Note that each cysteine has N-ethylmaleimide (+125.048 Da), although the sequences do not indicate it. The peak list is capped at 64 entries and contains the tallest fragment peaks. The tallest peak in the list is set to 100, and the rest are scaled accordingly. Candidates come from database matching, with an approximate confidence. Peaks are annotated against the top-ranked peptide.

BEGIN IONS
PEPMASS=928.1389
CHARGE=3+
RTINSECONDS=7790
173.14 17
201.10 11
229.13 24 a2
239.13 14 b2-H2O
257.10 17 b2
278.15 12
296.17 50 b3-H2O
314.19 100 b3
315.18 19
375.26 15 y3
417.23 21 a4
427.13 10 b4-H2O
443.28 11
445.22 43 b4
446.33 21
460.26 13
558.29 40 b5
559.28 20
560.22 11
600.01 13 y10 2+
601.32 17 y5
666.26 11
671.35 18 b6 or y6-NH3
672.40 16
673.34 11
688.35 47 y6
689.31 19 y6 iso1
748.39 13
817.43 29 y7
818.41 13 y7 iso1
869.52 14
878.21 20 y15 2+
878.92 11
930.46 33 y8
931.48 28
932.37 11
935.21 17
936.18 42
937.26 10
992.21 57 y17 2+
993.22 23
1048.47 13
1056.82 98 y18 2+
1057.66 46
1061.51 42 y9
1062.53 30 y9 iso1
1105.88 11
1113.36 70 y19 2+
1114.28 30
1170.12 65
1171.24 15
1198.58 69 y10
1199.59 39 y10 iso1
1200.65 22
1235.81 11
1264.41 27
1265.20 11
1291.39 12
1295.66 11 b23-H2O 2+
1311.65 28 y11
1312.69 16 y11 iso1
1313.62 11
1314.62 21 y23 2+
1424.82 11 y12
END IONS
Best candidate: (+42.01)-ITGMLLEIDNSELLHMLESPESLR
Estimated confidence: 85%
Modified residues: acetylation on the N-terminus; Calculated mass: 2781.3929 Da; Precursor error: +0.7 ppm; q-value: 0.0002; Order taken from the database: I8-D9, N10-E12, P20-E21, S22-R24

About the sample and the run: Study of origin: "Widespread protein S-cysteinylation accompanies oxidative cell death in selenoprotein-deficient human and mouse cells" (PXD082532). Organisms in this study: Homo sapiens and Mus musculus. Recorded for this sample: extract: in-gel tryptic digest. Protease used: trypsin. Instrument: Orbitrap Fusion Lumos (fragmentation by HCD). Expect fragment mass errors of up to 0.5 m/z.